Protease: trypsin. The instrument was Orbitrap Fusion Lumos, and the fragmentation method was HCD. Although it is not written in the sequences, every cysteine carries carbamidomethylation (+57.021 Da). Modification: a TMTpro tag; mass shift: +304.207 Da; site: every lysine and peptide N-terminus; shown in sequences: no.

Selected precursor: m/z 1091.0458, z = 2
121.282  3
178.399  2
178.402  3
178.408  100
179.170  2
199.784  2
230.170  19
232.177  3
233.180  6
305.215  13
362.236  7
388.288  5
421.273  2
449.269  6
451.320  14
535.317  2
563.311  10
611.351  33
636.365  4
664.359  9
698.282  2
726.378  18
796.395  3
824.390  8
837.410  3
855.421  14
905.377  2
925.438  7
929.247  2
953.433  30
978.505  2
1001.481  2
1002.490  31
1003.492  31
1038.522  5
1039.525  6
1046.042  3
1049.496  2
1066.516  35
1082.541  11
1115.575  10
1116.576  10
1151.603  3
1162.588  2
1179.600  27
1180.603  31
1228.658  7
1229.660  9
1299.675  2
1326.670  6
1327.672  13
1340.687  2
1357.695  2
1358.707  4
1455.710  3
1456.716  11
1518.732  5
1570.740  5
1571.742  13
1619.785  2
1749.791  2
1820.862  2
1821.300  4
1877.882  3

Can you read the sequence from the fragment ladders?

Precursor at m/z 1091.0458 and 2+, hence neutral mass 2180.077 Da.

y ions, from the C-terminus, starting at water plus a proton (19.018):
y1 451.320: +432.302 = K(+304.21)
y2 611.351: +160.031 = C(+57.02)
y3 726.378: +115.027 = D
y4 855.421: +129.043 = E
y5 1002.490: +147.069 = F
y6 1115.575: +113.085 = L/I
y7 1228.658: +113.083 = L/I
y8 1357.695: +129.037 = E
How far from the last y ion to MH+? 823.39 = an open gap

b ions, from the N-terminus, starting at a proton (1.007):
b1 362.236: +361.229 = G with the terminal +304.21
b2 449.269: +87.033 = S
b3 563.311: +114.042 = N
b4 664.359: +101.048 = T
b5 824.390: +160.031 = C(+57.02)
b6 953.433: +129.043 = E
b7 1066.516: +113.083 = L/I
b8 1179.600: +113.084 = L/I
b9 1326.670: +147.070 = F
b10 1455.710: +129.040 = E
b11 1570.740: +115.030 = D
Between the last b ion and the whole peptide (MH+ - H2O): 592.33 = maybe C(+57.02) + K(+304.21); order not shown

For the matched peptide, GSNTCELIFEDCK, the calculated mass is 2180.074 Da. The steps do not tell L from I, so the letters chosen there are not shown by the ladders.

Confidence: firm
Peak identities: b7 1066.52, y2 611.35, y5 13C 1003.49, b8 13C 1180.60, y5 1002.49, b6 953.43, b8 1179.60, y3 726.38, y4 855.42, y1 451.32, tag ion 305.22, prec-NH3²⁺ 1082.54, y6 13C 1116.58, y6 1115.58, b3 563.31, y7 13C 1229.66, b4 664.36, b5 824.39, b1 362.24, a6 925.44, y7 1228.66, b2 449.27, b9 1326.67, a7 13C 1039.53, a7 1038.52, b11 1570.74, a4 636.37, a8 1151.60, b10 1455.71, y4-H2O 837.41, a5 796.40, b7-NH3 1049.50, a3 535.32, y8 1357.70, a2 421.27